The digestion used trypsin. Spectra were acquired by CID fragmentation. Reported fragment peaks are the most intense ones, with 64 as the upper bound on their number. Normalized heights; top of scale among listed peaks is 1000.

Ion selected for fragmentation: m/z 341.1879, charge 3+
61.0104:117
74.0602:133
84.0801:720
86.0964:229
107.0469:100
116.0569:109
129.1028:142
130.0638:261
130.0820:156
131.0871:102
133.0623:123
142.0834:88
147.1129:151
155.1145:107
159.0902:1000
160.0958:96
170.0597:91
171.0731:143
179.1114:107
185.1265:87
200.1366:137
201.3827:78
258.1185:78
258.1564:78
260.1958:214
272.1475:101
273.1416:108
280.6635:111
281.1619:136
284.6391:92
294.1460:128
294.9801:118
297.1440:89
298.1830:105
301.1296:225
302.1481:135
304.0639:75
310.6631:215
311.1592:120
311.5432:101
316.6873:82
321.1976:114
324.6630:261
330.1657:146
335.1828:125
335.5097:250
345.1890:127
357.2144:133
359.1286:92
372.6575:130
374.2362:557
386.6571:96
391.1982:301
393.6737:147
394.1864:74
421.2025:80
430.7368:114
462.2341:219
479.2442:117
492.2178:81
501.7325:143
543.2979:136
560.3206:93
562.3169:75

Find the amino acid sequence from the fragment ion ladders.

From precursor m/z 341.1879 and charge 3+, the neutral mass comes to 1020.542 Da.

Reading the y ions from the C-terminus, with water plus a proton (19.018) as the start:
y1 147.1129: +128.0951 = K
y2 260.1958: +113.0829 = L/I
y3 374.2362: +114.0404 = N
y4 560.3206: +186.0844 = W
From the final y ion to the full peptide (MH+): 461.23 = residues not identified by this step

The b ladder begins at 1.007 (a proton) and is read from the N-terminus:
b 391.1982: +390.1909 = residues not identified by this step
b 462.2341: +71.0359 = A

That gives (390.1909 Da)AWNLK; these steps do not settle the rest. I and L are not distinguished.

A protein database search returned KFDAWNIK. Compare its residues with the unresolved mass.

390.1909 = KFD (calculated 390.190)
Total: 1020.539 Da calculated, 1020.542 Da from the precursor.

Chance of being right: 99%
Matched peaks: 74.0602 -> y1 2+ | 84.0801 -> imm. K-NH3 | 86.0964 -> imm. L/I | 129.1028 -> y1-H2O | 147.1129 -> y1 | 159.0902 -> imm. W | 179.1114 -> y3-NH3 2+ | 260.1958 -> y2 | 272.1475 -> y4-NH3 2+ | 280.6635 -> y4 2+ | 301.1296 -> WN internal | 324.6630 -> b5 2+ | 335.1828 -> p-H2O 3+ | 335.5097 -> p-NH3 3+ | 357.2144 -> y3-NH3 | 374.2362 -> y3 | 391.1982 -> b3 | 462.2341 -> b4 | 543.2979 -> y4-NH3 | 560.3206 -> y4